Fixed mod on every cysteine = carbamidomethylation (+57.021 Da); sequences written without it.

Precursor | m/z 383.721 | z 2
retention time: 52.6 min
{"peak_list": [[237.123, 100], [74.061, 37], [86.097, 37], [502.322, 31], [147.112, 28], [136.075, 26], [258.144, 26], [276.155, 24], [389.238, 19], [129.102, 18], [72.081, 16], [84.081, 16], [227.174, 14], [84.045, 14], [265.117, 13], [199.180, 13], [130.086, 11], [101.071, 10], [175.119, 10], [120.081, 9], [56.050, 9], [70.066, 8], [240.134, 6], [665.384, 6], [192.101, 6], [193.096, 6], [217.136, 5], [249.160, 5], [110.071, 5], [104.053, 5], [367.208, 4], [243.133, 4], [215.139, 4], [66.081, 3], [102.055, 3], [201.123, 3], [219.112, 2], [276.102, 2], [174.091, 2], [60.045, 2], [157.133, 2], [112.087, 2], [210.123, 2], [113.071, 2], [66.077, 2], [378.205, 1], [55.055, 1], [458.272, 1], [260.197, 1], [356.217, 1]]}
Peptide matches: {"YTLLVAS": "possible, 55%"}
Assigned peaks:
imm S	60.05
imm V	72.08
imm T	74.06
imm L/I	86.10
imm Y	136.08
LL-CO internal	199.18
TL internal	215.14
LL internal	227.17
a2	237.12
y3-H2O	258.14
b2	265.12
y3	276.16
b3	378.21
y4	389.24
y5	502.32

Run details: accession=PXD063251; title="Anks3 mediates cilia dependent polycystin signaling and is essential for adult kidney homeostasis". The sample comes from Mus musculus. Experimental condition: strain: Pkd1 flox/flox; Pax8rtTA; TetOCre; material: primary kidney cell culture; extract: anti-Anks3 immunoprecipitate, 75 kDa gel band. enzyme=trypsin. For these measurements the instrument was Q Exactive Plus.